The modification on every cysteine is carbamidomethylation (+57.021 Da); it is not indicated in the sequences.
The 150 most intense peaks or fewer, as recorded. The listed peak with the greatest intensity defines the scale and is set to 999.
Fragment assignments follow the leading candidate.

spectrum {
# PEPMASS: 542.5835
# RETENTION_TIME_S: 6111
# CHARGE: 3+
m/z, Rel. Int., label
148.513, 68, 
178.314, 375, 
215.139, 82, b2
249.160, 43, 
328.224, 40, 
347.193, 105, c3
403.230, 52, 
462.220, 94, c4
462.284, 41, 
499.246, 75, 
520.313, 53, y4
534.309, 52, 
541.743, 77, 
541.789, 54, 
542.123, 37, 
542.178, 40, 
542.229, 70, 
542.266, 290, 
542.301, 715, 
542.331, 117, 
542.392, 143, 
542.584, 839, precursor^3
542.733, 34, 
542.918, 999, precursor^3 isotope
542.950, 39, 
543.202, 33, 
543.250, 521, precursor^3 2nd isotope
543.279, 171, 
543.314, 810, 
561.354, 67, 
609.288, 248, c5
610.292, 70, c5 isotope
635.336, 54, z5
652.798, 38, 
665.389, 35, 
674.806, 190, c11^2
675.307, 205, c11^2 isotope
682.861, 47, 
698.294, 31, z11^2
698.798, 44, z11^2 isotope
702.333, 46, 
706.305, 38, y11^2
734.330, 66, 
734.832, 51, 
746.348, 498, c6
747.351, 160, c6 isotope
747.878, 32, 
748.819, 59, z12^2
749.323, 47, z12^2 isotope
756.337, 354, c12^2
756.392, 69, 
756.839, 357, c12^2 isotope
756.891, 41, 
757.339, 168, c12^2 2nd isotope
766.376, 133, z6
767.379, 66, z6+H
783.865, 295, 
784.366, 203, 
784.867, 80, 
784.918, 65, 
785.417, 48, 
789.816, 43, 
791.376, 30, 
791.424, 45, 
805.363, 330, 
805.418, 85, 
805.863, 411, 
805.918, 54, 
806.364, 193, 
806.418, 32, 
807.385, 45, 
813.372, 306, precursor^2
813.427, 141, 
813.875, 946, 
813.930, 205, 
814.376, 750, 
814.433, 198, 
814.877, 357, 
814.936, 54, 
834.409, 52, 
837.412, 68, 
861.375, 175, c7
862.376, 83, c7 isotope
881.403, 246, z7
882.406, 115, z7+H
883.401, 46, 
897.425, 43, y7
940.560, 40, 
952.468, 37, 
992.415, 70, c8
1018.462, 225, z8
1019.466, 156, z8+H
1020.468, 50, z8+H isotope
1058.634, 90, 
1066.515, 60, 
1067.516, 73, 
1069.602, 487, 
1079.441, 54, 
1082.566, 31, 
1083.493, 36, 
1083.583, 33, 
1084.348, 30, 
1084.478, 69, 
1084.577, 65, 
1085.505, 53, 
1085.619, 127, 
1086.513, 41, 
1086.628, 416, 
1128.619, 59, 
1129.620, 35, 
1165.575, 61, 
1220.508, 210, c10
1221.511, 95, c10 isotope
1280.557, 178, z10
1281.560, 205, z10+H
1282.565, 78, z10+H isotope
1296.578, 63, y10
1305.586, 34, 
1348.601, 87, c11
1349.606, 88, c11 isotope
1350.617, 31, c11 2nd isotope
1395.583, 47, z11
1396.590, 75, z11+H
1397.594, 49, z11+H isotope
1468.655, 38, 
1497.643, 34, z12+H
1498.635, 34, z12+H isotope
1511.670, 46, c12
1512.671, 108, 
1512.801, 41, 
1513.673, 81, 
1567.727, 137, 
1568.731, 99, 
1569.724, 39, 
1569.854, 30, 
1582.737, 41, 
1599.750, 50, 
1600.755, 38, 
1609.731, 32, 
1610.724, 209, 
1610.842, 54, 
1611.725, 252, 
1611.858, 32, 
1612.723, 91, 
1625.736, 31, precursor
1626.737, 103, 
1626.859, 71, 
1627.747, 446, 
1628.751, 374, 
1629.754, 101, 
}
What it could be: {"ITDDFHDMMPKYL": "near certain, 99%"}
Mods: none
Formula: C73H108N16O22S2
Theoretical neutral mass: 1624.7266 Da
Error: +1.3 ppm
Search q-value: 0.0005
Source protein: Endoplasmin (HSP90B1, P14625)
Organism: Homo sapiens

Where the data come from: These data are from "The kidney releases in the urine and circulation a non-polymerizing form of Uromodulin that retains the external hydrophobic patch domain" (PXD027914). This one is from Homo sapiens. Sample conditions: method: Orbitrap Fusion Lumos, chymotrypsin digest, EThcD. Protein digestion was performed with chymotrypsin. Fragmentation method: EThcD.